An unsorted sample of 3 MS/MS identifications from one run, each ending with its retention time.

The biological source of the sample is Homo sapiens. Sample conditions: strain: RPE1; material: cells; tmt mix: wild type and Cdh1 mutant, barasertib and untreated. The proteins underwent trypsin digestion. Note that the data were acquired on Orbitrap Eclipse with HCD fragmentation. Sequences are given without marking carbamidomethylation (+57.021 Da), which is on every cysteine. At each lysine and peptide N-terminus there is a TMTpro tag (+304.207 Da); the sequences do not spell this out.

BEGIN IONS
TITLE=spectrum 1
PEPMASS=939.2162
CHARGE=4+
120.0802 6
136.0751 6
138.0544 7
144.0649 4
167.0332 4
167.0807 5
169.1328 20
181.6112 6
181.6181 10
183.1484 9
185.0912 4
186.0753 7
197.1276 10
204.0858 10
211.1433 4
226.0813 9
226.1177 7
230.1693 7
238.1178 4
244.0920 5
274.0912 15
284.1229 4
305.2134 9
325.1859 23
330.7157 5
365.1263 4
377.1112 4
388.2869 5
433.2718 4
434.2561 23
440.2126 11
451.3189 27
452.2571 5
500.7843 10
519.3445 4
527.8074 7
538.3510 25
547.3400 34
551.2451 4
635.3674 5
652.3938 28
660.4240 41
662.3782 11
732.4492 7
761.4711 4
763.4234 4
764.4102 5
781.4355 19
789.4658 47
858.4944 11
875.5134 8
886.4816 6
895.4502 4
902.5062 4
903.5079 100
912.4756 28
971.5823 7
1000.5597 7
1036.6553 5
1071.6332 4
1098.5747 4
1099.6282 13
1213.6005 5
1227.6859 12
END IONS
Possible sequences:
* ELLENPVQPINDM[Oxidation]SYFGCLDSVMENSK, probability 99%
Ion assignments: [(120.0802, "Imm-F"), (136.0751, "Imm-Y"), (169.1328, "int. PV-CO"), (183.1484, "int. PI-CO"), (197.1276, "int. PV"), (211.1433, "int. PI"), (226.0813, "int. EN-H2O"), (226.1177, "int. QP"), (244.0920, "int. EN"), (305.2134, "cleaved tag"), (325.1859, "int. PVQ"), (365.1263, "int. FGC"), (377.1112, "int. NDM[Oxidation]"), (434.2561, "b1"), (440.2126, "int. ENPV"), (451.3189, "y1"), (519.3445, "a2"), (538.3510, "y2"), (547.3400, "b2"), (635.3674, "y3-NH3"), (652.3938, "y3"), (660.4240, "b3"), (761.4711, "a4"), (763.4234, "y4-H2O"), (764.4102, "y4-NH3"), (781.4355, "y4"), (789.4658, "b4"), (875.5134, "a5"), (886.4816, "b5-NH3"), (895.4502, "y5-NH3"), (903.5079, "b5"), (912.4756, "y5"), (1000.5597, "b6"), (1071.6332, "a7"), (1098.5747, "y7"), (1099.6282, "b7"), (1213.6005, "y8"), (1227.6859, "b8")]
Eluted at 118.8 min

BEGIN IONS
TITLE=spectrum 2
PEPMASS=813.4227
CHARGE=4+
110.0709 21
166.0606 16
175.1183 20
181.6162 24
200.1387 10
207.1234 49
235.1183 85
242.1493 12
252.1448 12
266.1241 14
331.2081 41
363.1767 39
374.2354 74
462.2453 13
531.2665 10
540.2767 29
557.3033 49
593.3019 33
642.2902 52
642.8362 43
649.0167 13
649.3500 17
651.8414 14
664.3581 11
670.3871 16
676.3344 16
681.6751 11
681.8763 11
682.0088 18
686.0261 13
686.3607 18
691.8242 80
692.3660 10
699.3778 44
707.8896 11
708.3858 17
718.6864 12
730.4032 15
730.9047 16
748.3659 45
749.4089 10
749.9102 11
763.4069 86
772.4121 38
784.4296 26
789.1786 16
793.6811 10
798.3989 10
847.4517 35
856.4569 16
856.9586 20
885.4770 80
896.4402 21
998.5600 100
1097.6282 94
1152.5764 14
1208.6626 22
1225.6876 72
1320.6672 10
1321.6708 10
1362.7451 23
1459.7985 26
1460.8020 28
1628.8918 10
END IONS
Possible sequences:
* S[Phospho]PNREWEVLQPAPHQVITNLPEGVR, probability 99%
Ion assignments: [(110.0709, "Imm-H"), (175.1183, "y1"), (207.1234, "int. PH-CO"), (235.1183, "int. PH"), (242.1493, "int. LQ"), (266.1241, "int. HQ"), (331.2081, "y3"), (363.1767, "int. PHQ"), (462.2453, "int. PHQV"), (531.2665, "int. PAPHQ"), (540.2767, "y5-NH3"), (557.3033, "y5"), (593.3019, "b7-H3PO4 2+"), (642.2902, "b7 2+"), (642.8362, "b8-H3PO4 2+"), (670.3871, "y6"), (681.8763, "y12 2+"), (691.8242, "b8 2+"), (699.3778, "b9-H3PO4 2+"), (718.6864, "b15 3+"), (730.4032, "y13 2+"), (730.9047, "y13 2+ M+1"), (748.3659, "b9 2+"), (763.4069, "b10-H3PO4 2+"), (784.4296, "y7"), (847.4517, "b12-H3PO4 2+"), (885.4770, "y8"), (896.4402, "b12 2+"), (998.5600, "y9"), (1097.6282, "y10"), (1208.6626, "y11-NH3"), (1225.6876, "y11"), (1362.7451, "y12"), (1459.7985, "y13"), (1460.8020, "y13 M+1")]
Eluted at 76.8 min

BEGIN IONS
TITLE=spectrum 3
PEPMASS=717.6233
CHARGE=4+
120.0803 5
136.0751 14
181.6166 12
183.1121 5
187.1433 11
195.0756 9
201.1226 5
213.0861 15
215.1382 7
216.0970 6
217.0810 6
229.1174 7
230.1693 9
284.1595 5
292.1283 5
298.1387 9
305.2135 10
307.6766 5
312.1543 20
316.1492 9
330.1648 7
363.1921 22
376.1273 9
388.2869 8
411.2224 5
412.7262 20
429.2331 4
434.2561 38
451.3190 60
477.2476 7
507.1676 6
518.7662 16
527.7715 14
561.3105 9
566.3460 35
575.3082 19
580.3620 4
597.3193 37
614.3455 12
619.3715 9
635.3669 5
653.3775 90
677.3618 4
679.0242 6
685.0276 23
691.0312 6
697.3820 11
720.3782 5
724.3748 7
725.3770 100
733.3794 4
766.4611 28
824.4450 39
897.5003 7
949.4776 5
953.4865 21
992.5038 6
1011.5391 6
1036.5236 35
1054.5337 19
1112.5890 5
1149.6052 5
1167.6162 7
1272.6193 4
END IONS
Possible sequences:
* EYQVETIVDTLCTNMLSDK, probability 99%
Ion assignments: [(136.0751, "Imm-Y"), (183.1121, "int. LS-H2O"), (187.1433, "int. TI-CO"), (201.1226, "int. LS"), (215.1382, "int. TI"), (216.0970, "int. TN"), (217.0810, "int. DT"), (229.1174, "int. VE"), (292.1283, "int. YQ"), (298.1387, "int. VDT-H2O"), (305.2135, "cleaved tag"), (312.1543, "int. VET-H2O"), (316.1492, "int. VDT"), (330.1648, "int. VET"), (376.1273, "int. CTN"), (429.2331, "int. TIVD"), (434.2561, "b1"), (451.3190, "y1"), (507.1676, "int. CTNM"), (566.3460, "y2"), (597.3193, "b2"), (635.3669, "y3-H2O"), (653.3775, "y3"), (697.3820, "a3"), (725.3770, "b3"), (766.4611, "y4"), (824.4450, "b4"), (897.5003, "y5"), (949.4776, "y14-NH3 2+"), (953.4865, "b5"), (1011.5391, "y6"), (1036.5236, "b6-H2O"), (1054.5337, "b6"), (1112.5890, "y7"), (1149.6052, "b7-H2O"), (1167.6162, "b7"), (1272.6193, "y8")]
Eluted at 122.9 min